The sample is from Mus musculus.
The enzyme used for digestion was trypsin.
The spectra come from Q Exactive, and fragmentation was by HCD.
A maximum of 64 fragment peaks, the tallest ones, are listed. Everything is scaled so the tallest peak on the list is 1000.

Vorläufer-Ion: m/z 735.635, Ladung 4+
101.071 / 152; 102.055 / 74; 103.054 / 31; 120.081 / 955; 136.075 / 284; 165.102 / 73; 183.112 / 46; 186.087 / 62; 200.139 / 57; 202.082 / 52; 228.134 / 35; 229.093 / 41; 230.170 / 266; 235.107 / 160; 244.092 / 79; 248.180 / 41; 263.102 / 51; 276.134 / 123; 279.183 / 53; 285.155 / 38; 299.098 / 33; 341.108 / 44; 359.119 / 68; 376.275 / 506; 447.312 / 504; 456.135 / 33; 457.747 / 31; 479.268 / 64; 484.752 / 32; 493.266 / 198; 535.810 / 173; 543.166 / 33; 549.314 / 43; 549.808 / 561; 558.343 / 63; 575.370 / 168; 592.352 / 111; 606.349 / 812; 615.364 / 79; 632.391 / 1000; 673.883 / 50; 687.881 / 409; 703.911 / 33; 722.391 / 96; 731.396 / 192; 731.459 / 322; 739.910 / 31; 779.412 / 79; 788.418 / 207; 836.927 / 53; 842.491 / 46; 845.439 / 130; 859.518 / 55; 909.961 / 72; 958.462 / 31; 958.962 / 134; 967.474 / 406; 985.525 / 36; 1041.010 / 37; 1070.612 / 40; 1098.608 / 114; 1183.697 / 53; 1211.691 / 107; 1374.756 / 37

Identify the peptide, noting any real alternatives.
(tmt)-TSRPENAIIYSNNEDFQVGQAK(tmt)
ID confidence: 99%

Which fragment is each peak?
632.391 -> y4 | 120.081 -> Imm-F | 606.349 -> b9^2+ | 549.808 -> b8^2+ | 376.275 -> y1 | 447.312 -> y2 | 687.881 -> b10^2+ | 967.474 -> b15^2+ | 731.459 -> y5 | 136.075 -> Imm-Y | 230.170 -> intact tag | 788.418 -> b12^2+ | 493.266 -> b7^2+ | 731.396 -> b11^2+ | 575.370 -> y3 | 235.107 -> internal DF-CO | 101.071 -> Imm-Q | 958.962 -> b15-NH3^2+ | 845.439 -> b13^2+ | 276.134 -> internal FQ | 1098.608 -> b8 | 1211.691 -> b9 | 722.391 -> b11-H2O^2+ | 779.412 -> b12-H2O^2+ | 615.364 -> y4-NH3 | 244.092 -> internal EN | 102.055 -> Imm-E | 909.961 -> b14^2+ | 359.119 -> internal NED | 558.343 -> y3-NH3 | 186.087 -> internal NA | 200.139 -> internal QV-CO | 859.518 -> y6 | 836.927 -> b13-NH3^2+ | 1183.697 -> a9 | 202.082 -> internal SN | 263.102 -> internal DF | 842.491 -> y6-NH3 | 341.108 -> internal NED-H2O | 229.093 -> internal NN | 1070.612 -> a8 | 285.155 -> internal QVG | 1374.756 -> b10 | 1041.010 -> b16^2+ | 985.525 -> b7 | 228.134 -> internal QV | 484.752 -> b7-NH3^2+ | 457.747 -> b6^2+ | 958.462 -> b15-H2O^2+

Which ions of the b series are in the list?
b6, b7, b8, b9, b10, b11, b12, b13, b14, b15 and b16.

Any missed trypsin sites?
No site was missed.